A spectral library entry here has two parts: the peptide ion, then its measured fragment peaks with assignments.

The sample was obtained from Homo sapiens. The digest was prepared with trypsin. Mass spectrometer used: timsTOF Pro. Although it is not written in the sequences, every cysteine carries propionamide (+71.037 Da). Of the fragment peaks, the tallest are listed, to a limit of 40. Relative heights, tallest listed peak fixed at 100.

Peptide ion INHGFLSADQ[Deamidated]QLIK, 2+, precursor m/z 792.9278
679.3606=100% y12²⁺;
784.9133=64% prec-NH3²⁺ isotope;
784.4158=58% prec-NH3²⁺;
736.3872=52% y13²⁺;
903.4807=48% y8;
1016.5631=45% y9;
1220.6471=45% y11;
630.3821=31% y5;
552.2545=28% b5-NH3;
606.7883=28% b11²⁺;
422.2153=25% b4;
501.3400=24% y4;
1163.6205=21% y10;
541.2892=20% a5;
1164.6381=19%;
732.3951=19%;
891.4665=18%;
569.2871=18% b5;
1017.5532=18%;
783.9189=17% prec-H2O²⁺;
524.2627=17%;
682.3664=16% b6;
586.3672=15%;
639.3534=15%;
638.3569=14%;
745.3994=14% y6;
710.8549=14% b13-H2O²⁺;
788.4594=13%;
817.4435=13%;
337.1264=13%;
1213.5645=12% b11 isotope;
665.3389=12% b6-NH3;
655.3831=12%;
985.4338=12%;
1212.5546=12% b11;
1058.5446=12%;
347.1825=12% b3-H2O;
405.1896=11% b4-NH3;
776.4100=11%;
988.5076=11%
How sure: strong
Other possibilities: INHGFLSADQQ[Deamidated]LIK [very weak]